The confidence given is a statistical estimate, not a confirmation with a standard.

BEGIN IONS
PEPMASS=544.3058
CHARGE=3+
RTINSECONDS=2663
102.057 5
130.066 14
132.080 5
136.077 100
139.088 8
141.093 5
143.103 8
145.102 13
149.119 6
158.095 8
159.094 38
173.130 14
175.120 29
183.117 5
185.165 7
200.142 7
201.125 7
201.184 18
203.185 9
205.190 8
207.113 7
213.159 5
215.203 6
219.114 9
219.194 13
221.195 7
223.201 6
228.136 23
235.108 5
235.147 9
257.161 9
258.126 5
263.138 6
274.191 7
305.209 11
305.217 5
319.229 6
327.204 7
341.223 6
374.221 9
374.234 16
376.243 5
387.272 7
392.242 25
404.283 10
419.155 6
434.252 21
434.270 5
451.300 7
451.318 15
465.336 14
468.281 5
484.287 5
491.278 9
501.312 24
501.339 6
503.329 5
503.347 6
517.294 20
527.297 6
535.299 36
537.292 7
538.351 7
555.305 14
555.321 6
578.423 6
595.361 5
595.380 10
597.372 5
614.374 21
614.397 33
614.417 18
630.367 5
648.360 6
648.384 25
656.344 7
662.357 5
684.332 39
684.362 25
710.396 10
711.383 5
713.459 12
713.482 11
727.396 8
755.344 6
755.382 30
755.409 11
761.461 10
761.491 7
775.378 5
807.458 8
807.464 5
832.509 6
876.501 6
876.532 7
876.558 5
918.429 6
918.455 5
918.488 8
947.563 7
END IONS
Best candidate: (itraq8)-SYEAYVLNIVR, high
Molecular formula: C68[13C]7H119N18[15N]O21; Theoretical neutral mass: 1629.9033 Da; Mass error: -4.7 ppm; Share of listed intensity explained: 33%; Protein match: Sodium/potassium-transporting ATPase subunit beta (ATP1B1, A0ABI7W9M3)
Fragment matches: 136.077 = immonium Y, 158.095 = y1-NH3, 175.120 = y1, 257.161 = y2-NH3, 274.191 = y2, 327.204 = int VLN, 387.272 = y3, 392.242 = b1, 484.287 = y4-NH3, 501.312 = y4, 537.292 = b2-H2O, 555.305 = b2, 597.372 = y5-NH3, 614.397 = y5, 656.344 = a3, 684.362 = b3, 713.459 = y6, 727.396 = a4, 755.382 = b4, 876.532 = y7, 918.455 = b5, 947.563 = y8

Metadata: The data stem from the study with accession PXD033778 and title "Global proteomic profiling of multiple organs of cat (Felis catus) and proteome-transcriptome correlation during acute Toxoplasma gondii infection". Source species: Felis catus. Sample conditions: time: 7 days post-infection. Protein digestion was performed with trypsin. Mass spectrometer: TripleTOF 5600.